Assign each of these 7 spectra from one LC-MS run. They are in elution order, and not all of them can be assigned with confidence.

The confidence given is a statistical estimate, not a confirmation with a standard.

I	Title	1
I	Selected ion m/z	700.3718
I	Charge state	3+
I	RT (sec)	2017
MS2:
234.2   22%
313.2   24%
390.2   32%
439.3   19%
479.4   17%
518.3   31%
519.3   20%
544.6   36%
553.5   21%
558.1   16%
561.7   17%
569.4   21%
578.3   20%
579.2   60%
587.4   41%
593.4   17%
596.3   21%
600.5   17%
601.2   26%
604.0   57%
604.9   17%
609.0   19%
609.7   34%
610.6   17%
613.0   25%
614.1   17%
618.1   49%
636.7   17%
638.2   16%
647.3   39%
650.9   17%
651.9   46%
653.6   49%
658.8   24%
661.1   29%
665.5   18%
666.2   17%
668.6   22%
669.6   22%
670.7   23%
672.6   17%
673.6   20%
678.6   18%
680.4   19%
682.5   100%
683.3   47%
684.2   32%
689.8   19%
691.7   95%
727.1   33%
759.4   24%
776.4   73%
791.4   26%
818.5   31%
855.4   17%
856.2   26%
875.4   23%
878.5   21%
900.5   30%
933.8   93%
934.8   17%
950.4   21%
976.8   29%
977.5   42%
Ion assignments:
234.2 → y2
390.2 → y3
518.3 → y4
553.5 → b11-H2O++
604.0 → b12-H2O++
613.0 → b12++
647.3 → y5
651.9 → b18+++
653.6 → b13-H2O++
727.1 → b14++
759.4 → y6-NH3
776.4 → y6
791.4 → b15++
875.4 → y7
933.8 → b17++
Ranking:
- VTEAPSKPITVTVEEQRSQ [good]

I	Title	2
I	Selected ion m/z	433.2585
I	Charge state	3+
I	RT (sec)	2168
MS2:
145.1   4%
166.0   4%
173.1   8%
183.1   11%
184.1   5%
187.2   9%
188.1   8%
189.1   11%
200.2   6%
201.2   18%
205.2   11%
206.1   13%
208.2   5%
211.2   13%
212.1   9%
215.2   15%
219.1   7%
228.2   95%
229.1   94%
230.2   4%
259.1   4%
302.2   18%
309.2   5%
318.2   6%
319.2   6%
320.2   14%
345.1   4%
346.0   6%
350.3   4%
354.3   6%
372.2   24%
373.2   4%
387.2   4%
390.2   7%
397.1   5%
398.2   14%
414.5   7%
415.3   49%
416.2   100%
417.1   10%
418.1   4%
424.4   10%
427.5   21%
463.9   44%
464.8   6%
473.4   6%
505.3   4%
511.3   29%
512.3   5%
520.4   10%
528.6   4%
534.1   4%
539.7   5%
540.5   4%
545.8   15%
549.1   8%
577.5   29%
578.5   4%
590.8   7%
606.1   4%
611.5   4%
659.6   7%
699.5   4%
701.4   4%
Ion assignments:
145.1 → b2
201.2 → y3++
259.1 → b4
350.3 → y7++
372.2 → b5
373.2 → b5 M+1
427.5 → precursor-H2O+++
463.9 → y9++
520.4 → y10++
549.1 → y11++
577.5 → y12++
699.5 → y7
Ranking:
- SGGGLVKPGGSLRL [firm]

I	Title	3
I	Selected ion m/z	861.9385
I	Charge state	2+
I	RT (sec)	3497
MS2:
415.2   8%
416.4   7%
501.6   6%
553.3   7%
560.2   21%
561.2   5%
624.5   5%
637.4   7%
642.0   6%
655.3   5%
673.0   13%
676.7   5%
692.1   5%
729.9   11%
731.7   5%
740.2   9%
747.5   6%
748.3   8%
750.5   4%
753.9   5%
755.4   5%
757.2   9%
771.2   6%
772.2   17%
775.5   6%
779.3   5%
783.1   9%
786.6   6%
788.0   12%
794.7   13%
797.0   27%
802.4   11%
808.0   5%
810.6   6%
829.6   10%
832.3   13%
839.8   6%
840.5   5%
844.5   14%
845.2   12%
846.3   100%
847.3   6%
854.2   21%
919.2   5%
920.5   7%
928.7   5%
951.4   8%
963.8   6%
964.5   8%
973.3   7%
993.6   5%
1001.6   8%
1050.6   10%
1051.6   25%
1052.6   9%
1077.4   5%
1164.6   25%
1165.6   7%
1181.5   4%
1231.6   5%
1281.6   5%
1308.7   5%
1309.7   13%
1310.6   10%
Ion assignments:
415.2 → y4
560.2 → b5
561.2 → b5 M+1
655.3 → b6-H2O
775.5 → y7
920.5 → a9
1050.6 → y10
1308.7 → b12
Ranking:
- KN[+0.9840]NSDISSTRGFPSVL [tentative]
- KNN[+0.9840]SDISSTRGFPSVL [speculative]
Same sequence; the site is what is uncertain.

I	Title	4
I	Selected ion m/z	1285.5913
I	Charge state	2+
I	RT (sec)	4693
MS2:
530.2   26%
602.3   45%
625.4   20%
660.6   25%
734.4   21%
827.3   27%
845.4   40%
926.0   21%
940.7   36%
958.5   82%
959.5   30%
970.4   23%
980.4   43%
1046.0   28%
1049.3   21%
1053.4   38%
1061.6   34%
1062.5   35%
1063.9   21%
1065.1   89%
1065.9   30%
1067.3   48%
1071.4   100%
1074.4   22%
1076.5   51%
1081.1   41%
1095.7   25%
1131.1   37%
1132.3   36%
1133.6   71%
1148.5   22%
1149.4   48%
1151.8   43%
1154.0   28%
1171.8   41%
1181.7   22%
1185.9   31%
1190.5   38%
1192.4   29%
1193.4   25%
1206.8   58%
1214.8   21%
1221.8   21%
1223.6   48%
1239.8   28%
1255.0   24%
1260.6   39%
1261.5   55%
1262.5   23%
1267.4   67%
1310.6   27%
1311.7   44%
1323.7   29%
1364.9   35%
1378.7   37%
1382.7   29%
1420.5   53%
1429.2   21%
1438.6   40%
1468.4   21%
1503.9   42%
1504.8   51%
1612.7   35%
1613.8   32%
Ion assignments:
602.3 → y7
980.4 → y10
1049.3 → y11-H2O
1061.6 → b9
1067.3 → y11
1148.5 → y12-H2O
1223.6 → y13
1260.6 → b12
1310.6 → y14
1438.6 → y16
1503.9 → b15
Ranking:
- TKIKDAMIC[+57.0215]AGASGVSSC[+57.0215]MGDSGGPL [good]

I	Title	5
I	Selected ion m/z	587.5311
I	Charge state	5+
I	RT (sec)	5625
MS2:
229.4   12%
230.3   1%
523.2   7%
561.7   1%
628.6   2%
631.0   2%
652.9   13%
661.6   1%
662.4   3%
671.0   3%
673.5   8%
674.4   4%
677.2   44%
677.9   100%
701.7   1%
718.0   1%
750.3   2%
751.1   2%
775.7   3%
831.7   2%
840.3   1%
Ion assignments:
229.4 → y2
523.2 → b9++
631.0 → y16+++
775.7 → y13++
Ranking:
- SRIIRSSEDPNEDIVERNIRIIVPL [good]

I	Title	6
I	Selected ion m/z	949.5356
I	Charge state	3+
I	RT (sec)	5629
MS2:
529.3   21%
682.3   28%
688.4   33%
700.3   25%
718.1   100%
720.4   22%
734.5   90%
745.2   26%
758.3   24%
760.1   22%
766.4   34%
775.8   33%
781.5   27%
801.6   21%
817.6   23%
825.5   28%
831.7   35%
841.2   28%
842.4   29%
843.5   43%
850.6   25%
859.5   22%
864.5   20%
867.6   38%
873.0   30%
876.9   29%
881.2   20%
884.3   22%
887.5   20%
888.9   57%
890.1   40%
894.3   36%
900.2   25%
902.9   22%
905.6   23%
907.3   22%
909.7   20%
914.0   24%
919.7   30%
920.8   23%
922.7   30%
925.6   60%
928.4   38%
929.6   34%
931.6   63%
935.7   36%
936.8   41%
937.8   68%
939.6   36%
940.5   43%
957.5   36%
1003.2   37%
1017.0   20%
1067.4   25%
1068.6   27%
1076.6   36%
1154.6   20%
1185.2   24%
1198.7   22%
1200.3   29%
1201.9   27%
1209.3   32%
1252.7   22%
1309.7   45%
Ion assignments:
718.1 → y12++
775.8 → y13++
825.5 → b7-NH3
842.4 → b7
919.7 → y8-H2O
937.8 → y8
957.5 → b8
1003.2 → y17++
1154.6 → y20++
1309.7 → b22++
Ranking:
- RIIRSSEDPNEDIVERNIRIIVPL [good]

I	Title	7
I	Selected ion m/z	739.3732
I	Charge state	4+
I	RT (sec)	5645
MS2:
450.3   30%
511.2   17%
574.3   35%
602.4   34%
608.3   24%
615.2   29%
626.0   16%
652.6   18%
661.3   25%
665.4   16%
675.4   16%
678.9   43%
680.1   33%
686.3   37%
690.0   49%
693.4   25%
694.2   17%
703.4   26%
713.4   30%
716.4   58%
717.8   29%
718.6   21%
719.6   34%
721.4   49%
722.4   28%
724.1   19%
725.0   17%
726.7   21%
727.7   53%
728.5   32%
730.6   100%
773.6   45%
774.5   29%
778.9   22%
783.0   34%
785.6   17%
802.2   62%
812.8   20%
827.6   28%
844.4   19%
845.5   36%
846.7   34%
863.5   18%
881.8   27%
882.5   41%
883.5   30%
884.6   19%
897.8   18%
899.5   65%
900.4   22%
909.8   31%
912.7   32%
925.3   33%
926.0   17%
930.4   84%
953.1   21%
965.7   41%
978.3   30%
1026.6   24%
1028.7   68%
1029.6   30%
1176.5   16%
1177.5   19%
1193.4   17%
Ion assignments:
602.4 → y5
652.6 → b18+++
675.4 → b6-NH3
686.3 → b19+++
802.2 → y7
827.6 → b15++
899.5 → y8
900.4 → y8 M+1
912.7 → b17++
925.3 → b26+++
978.3 → b18++
1028.7 → b19++
1177.5 → b22++
Ranking:
- KHLIVTPSGC[+57.0215]GEQN[+0.9840]MIGMTPTVIAVHY [tentative]
- KHLIVTPSGC[+57.0215]GEQNMIGMTPTVIAVHY picked at isotope +1 [speculative]
- KHLIVTPSGC[+57.0215]GEQ[+0.9840]NMIGMTPTVIAVHY [speculative]

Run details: Organism: Homo sapiens. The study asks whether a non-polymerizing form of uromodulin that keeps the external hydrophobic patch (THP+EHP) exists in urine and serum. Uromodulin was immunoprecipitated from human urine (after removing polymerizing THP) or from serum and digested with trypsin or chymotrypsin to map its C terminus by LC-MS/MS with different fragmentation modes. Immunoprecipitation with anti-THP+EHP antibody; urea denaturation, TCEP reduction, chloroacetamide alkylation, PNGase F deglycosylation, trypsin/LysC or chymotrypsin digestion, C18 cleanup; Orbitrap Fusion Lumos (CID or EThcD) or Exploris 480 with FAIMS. Sample conditions: method: Orbitrap Fusion Lumos, chymotrypsin digest, CID. Protease used: chymotrypsin. Frag. method: CID. Expect fragment mass errors of up to 0.5 m/z.